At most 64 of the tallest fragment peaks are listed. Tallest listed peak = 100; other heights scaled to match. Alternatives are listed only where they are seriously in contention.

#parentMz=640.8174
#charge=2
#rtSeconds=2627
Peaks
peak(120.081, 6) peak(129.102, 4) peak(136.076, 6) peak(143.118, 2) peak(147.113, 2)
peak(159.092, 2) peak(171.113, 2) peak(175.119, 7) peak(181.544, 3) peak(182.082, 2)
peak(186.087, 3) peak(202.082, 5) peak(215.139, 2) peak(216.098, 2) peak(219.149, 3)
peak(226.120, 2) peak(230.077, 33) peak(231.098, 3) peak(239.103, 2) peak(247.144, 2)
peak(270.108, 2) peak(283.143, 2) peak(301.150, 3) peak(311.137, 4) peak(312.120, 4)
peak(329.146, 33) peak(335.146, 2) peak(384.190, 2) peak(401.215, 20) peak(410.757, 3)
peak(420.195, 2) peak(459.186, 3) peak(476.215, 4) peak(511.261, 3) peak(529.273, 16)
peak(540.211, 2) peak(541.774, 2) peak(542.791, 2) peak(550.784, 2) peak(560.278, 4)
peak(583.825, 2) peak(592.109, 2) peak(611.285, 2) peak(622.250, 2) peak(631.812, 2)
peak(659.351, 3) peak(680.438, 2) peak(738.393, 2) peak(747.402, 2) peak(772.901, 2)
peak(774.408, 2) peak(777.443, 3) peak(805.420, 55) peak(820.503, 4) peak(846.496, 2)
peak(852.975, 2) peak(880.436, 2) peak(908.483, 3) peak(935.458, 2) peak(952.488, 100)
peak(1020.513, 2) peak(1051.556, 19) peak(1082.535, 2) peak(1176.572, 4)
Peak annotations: {"175.119": "y1 +R", "401.215": "y3 +PE", "529.273": "y4 +Q", "805.420": "y6 +YL", "952.488": "y7 +F", "1051.556": "y8 +V", "230.077": "b2 +ND", "329.146": "b3 +V", "476.215": "b4 +F", "384.190": "y3-NH3", "511.261": "y4-H2O", "935.458": "y7-NH3", "311.137": "b3-H2O", "312.120": "b3-NH3", "459.186": "b4-NH3", "622.250": "b5-NH3", "202.082": "a2", "301.150": "a3", "631.812": "p-H2O++", "219.149": "internal-VF-CO", "226.120": "internal-QP", "247.144": "internal-VF", "120.081": "imm(F)", "136.076": "imm(Y)"}
ID: NDVFYLQPER
Chance of being right: 99%
PTMs: none
Precursor mass error: +0.4 ppm
Cleavages seen: 6 of 9
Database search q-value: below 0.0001
Order not shown by the fragments: N1-D2, Y5-L6, P8-E9

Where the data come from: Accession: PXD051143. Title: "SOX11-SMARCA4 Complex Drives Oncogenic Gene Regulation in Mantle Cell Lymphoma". This sample is of Homo sapiens origin. Sample details: strain: JVM2; material: nuclear protein extract; genotype: BioID2 only (control); treatment: doxycycline 0.1 ug/mL and biotin 50 uM; time: 24 h; extract: streptavidin pull-down of biotinylated proteins. Proteolytic enzyme: trypsin. Mass spectrometer Orbitrap Fusion Lumos, fragmentation HCD.